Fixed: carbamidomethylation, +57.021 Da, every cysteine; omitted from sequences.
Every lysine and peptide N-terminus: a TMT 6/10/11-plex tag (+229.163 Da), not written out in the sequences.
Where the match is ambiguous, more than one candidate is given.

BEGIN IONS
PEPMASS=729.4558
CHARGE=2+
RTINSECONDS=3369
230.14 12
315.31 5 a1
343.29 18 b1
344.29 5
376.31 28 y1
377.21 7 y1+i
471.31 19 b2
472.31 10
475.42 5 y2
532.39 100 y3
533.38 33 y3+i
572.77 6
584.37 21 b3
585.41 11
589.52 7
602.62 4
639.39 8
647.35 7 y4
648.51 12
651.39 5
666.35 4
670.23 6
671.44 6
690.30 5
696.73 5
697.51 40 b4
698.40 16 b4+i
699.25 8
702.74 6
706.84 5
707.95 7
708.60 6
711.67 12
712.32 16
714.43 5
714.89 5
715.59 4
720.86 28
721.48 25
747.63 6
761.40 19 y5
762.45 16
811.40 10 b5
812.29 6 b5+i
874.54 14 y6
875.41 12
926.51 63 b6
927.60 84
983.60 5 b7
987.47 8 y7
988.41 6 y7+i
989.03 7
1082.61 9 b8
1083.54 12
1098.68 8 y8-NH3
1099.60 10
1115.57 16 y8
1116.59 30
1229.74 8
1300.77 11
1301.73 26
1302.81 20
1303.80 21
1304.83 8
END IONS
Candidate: IQLINDGVK 99%
Calculated mass: 1456.9019 Da
Precursor mass error: -3.3 ppm
Bonds covered: 8 of 8
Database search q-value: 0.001
Organism: Mus musculus
Stretches of unproven order: none

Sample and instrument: Biological source: Mus musculus. Sample details: strain: embryonic stem cells; material: cells; extract: CAPTURE2.0 biotin pull-down (biotinylated dCas9 with MIR-targeting sgRNAs). Proteolysis: trypsin. Which instrument and fragmentation? Orbitrap Eclipse and CID. Expect fragment mass errors of up to 0.5 m/z.